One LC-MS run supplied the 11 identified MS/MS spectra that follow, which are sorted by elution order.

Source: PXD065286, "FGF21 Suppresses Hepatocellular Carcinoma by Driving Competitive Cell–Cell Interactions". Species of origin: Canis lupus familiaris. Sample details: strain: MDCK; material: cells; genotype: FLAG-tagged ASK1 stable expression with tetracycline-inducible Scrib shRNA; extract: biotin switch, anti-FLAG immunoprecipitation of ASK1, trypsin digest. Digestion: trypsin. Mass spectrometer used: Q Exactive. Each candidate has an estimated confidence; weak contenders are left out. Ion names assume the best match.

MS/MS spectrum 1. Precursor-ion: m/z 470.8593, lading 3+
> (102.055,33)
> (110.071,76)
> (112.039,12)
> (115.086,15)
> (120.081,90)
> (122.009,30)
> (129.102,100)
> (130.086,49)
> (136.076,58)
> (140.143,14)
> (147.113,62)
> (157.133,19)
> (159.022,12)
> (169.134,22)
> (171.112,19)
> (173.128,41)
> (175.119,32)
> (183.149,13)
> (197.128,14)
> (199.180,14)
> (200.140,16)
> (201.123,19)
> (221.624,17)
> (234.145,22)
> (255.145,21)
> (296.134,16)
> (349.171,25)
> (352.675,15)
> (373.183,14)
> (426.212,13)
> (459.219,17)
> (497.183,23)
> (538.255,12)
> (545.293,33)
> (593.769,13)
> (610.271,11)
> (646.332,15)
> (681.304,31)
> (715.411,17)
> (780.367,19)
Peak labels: 102.06 imm(E), 110.07 imm(H), 122.01 a1, 129.10 y1-H2O, 130.09 y1-NH3, 147.11 y1, 234.15 y2, 296.13 int(TGH), 459.22 y8++, 497.18 y4, 538.26 y10++, 593.77 y11-H2O++, 610.27 y5, 681.30 y6, 780.37 y7
Plausible peptides:
1) C[+45.9877]GETGHVAINC[+45.9877]SK - 0.90

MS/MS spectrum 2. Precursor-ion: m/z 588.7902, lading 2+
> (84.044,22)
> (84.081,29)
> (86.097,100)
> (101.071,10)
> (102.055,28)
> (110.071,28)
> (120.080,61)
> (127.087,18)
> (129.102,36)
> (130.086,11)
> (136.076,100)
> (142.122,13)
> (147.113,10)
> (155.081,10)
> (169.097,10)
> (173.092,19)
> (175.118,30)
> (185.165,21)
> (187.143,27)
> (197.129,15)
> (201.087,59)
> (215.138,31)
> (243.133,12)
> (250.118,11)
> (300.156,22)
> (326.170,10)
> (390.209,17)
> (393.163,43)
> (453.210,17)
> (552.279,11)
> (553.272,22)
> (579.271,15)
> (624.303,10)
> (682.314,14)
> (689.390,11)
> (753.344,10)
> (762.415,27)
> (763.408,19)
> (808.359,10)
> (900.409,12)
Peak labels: 84.08 imm(K-NH3), 86.10 imm(L/I), 129.10 y1-H2O, 130.09 y1-NH3, 147.11 y1, 187.14 a2, 197.13 b2-H2O, 215.14 b2, 393.16 y3, 453.21 y9++, 808.36 y8
Plausible peptides:
1) ITGPSGTAVPC[+45.9877]K - 0.90

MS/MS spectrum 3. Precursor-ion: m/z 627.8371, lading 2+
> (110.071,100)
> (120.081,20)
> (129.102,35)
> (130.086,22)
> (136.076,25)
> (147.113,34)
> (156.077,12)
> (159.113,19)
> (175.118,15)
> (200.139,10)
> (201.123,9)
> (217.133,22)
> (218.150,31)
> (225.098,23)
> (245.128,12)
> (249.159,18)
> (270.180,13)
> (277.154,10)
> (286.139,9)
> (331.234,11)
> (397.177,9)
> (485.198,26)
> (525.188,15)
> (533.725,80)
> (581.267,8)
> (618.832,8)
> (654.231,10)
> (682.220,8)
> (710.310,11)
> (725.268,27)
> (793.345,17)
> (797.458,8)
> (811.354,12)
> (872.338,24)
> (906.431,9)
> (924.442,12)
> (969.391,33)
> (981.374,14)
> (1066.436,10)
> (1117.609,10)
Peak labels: 110.07 imm(H), 129.10 y1-H2O, 130.09 y1-NH3, 147.11 y1, 200.14 y2-H2O, 201.12 y2-NH3, 218.15 y2, 225.10 b2, 331.23 y3, 397.18 b7-H2O++, 581.27 b5, 618.83 parent-H2O++, 710.31 b6, 793.35 b7-H2O, 811.35 b7, 906.43 b8-H2O, 924.44 b8, 1117.61 y10
Plausible peptides:
1) HSENLETLLAK - 0.99
PTMs: none | Explained intensity: 46% | Cleavages seen: 8 of 10 | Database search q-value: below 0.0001

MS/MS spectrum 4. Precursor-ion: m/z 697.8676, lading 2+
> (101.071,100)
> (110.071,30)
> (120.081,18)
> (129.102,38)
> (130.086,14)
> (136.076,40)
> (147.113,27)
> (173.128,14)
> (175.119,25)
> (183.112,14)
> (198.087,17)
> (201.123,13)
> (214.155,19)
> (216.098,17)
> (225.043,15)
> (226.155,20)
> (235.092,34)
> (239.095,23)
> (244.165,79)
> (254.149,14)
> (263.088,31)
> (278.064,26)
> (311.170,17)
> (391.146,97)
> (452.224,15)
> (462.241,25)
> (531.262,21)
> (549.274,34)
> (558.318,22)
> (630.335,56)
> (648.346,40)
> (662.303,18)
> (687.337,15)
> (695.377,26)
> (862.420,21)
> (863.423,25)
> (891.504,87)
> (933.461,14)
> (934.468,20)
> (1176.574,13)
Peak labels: 101.07 imm(Q), 110.07 imm(H), 129.10 y1-H2O, 130.09 y1-NH3, 147.11 y1, 198.09 int(GAS-H2O), 216.10 int(GAS), 226.16 y2-H2O, 235.09 a2, 244.17 y2, 263.09 b2, 391.15 b3, 462.24 int(PVHGA), 549.27 int(PVHGAS), 558.32 y6, 695.38 y7, 891.50 y9
Plausible peptides:
1) LC[+45.9877]QIPVHGASVPK - 0.90

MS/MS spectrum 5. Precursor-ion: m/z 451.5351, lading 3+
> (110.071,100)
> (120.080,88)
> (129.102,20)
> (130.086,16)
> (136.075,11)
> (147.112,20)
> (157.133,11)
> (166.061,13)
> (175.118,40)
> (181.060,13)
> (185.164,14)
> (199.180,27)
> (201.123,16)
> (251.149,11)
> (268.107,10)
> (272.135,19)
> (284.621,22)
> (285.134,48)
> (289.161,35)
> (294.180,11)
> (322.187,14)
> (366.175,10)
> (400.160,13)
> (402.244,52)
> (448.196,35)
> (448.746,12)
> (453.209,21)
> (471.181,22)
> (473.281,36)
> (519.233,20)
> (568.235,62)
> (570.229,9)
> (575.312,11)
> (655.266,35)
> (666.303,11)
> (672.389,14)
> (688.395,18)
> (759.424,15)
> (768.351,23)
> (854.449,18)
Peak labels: 110.07 imm(H), 120.08 imm(F), 175.12 y1, 201.12 int(LS), 251.15 int(HL), 284.62 y4++, 322.19 y2, 453.21 y7++, 471.18 y3, 568.24 y4, 655.27 y5, 768.35 y6
Plausible peptides:
1) NM[+15.9949]SVHLSPC[+45.9877]FR - 0.90

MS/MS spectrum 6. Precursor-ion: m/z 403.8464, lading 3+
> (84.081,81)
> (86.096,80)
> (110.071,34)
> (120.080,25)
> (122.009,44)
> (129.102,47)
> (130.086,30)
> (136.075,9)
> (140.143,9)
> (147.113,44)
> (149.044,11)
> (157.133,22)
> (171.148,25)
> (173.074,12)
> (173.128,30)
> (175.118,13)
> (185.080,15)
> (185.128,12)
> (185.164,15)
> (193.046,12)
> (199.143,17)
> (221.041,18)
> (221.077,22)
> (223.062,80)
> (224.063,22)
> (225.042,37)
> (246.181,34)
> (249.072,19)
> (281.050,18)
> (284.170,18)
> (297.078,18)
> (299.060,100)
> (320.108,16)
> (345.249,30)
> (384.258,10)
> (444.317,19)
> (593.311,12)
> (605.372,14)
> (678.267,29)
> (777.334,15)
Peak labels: 84.08 imm(K-NH3), 86.10 imm(L/I), 110.07 imm(H), 129.10 y1-H2O, 130.09 y1-NH3, 147.11 y1, 221.08 a2, 249.07 b2, 284.17 y2, 320.11 b3, 678.27 y6, 777.33 y7
Plausible peptides:
1) VC[+45.9877]ALVSC[+45.9877]ASHK - 0.90

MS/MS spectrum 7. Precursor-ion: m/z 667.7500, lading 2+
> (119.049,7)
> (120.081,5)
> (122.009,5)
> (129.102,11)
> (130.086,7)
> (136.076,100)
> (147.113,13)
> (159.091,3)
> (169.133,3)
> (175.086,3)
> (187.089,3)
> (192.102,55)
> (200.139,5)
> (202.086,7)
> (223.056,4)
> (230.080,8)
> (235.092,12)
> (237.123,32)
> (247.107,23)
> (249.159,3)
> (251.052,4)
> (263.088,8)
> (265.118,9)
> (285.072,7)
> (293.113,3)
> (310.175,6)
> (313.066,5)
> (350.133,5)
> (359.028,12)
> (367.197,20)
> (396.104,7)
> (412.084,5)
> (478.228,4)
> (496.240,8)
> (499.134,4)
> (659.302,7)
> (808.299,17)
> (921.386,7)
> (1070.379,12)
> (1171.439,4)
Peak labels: 129.10 y1-H2O, 130.09 y1-NH3, 136.08 imm(Y), 147.11 y1, 223.06 int(TC[+45.9877]-CO), 235.09 int(C[+45.9877]I-CO), 237.12 a2, 247.11 b2-H2O, 251.05 int(TC[+45.9877]), 263.09 int(C[+45.9877]I), 265.12 b2, 285.07 int(C[+45.9877]Y-CO), 293.11 int(YE), 310.18 y2, 313.07 int(C[+45.9877]Y), 350.13 int(YEG), 367.20 y3, 396.10 b3-H2O, 412.08 int(C[+45.9877]IC[+45.9877]), 478.23 y4-H2O, 496.24 y4, 499.13 int(C[+45.9877]YEG), 659.30 y5, 808.30 y6, 921.39 y7, 1070.38 y8
Plausible peptides:
1) YTC[+45.9877]IC[+45.9877]YEGYK - 0.90

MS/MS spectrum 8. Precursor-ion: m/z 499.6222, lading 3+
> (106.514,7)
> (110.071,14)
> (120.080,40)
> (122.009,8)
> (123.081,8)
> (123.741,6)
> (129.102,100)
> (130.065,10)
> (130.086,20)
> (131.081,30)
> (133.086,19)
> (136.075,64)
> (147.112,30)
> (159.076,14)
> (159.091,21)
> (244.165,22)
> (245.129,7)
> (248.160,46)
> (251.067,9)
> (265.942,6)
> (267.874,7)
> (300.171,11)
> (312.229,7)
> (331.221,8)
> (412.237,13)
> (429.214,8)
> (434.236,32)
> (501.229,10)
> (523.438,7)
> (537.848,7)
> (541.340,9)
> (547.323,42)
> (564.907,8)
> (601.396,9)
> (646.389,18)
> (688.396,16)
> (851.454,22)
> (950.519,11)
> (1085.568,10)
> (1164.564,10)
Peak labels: 120.08 imm(F), 129.10 y1-H2O, 130.09 y1-NH3, 136.08 imm(Y), 147.11 y1, 159.09 imm(W), 248.16 y2, 300.17 int(LW), 434.24 y3, 541.34 b5, 547.32 y4, 646.39 y5, 688.40 b6, 851.45 b7, 950.52 b8, 1085.57 y8
Plausible peptides:
1) LGLKEFYVLWTK - 0.99
PTMs: none | Explained intensity: 66% | Cleavages seen: 8 of 11 | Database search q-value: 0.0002

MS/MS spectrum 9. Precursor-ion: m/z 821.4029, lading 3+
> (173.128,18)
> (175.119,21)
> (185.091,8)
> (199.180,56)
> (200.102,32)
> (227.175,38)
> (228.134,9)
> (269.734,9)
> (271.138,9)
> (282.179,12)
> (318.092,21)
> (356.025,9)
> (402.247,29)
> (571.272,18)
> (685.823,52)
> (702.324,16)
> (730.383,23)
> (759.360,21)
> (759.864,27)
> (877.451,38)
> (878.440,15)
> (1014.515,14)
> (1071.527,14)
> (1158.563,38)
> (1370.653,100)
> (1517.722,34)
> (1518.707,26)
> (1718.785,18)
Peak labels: 175.12 y1, 199.18 a2, 200.10 int(AQ), 227.18 b2, 228.13 int(NI), 271.14 int(AQA), 402.25 y3, 571.27 y10-NH3++, 685.82 y12++, 730.38 y6, 759.36 y13++, 759.86 y13++ isotope, 877.45 y7, 1014.52 y8, 1071.53 y9, 1158.56 y10, 1370.65 y12, 1517.72 y13
Plausible peptides:
1) LIAQAC[+45.9877]VSIFPDSGHFNVDNIR - 0.90

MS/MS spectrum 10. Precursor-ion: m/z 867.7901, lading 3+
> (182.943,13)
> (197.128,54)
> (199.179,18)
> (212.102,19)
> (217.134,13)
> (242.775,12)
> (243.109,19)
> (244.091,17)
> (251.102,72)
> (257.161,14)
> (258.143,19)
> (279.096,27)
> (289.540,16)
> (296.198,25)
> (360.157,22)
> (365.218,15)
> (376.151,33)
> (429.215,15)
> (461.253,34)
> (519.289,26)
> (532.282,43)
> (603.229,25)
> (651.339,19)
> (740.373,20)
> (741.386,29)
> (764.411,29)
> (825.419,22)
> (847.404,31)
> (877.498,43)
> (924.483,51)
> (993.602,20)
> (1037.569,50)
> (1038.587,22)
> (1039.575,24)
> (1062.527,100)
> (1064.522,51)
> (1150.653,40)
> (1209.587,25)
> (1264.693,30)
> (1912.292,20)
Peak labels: 519.29 b9++, 825.42 b7, 924.48 b8, 1037.57 b9, 1062.53 y9, 1150.65 b10, 1209.59 y10, 1264.69 b11
Plausible peptides:
1) LSQERPNVLLNQFPC[+45.9877]ENLLTVK - 0.90

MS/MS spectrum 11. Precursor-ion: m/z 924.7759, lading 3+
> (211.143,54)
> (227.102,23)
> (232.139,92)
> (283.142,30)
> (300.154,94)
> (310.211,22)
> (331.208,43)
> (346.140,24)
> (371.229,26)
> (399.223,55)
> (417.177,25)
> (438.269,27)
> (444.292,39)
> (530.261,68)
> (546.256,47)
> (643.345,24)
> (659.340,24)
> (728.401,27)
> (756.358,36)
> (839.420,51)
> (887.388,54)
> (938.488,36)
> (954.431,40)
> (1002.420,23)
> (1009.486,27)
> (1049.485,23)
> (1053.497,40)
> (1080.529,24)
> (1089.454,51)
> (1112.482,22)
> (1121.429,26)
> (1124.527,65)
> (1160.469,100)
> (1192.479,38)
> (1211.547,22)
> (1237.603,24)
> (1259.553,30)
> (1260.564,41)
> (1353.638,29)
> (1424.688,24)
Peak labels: 232.14 y2, 300.15 b3, 331.21 y3, 371.23 a4, 399.22 b4, 444.29 y4, 546.26 b5, 659.34 b6, 756.36 y6, 887.39 y7, 1002.42 y8, 1089.45 y9, 1259.55 y11, 1260.56 y11 isotope
Plausible peptides:
1) ALDVM[+15.9949]IP[+15.9949]LVQSEGQVASDMYC[+45.9877]LVGR - 0.90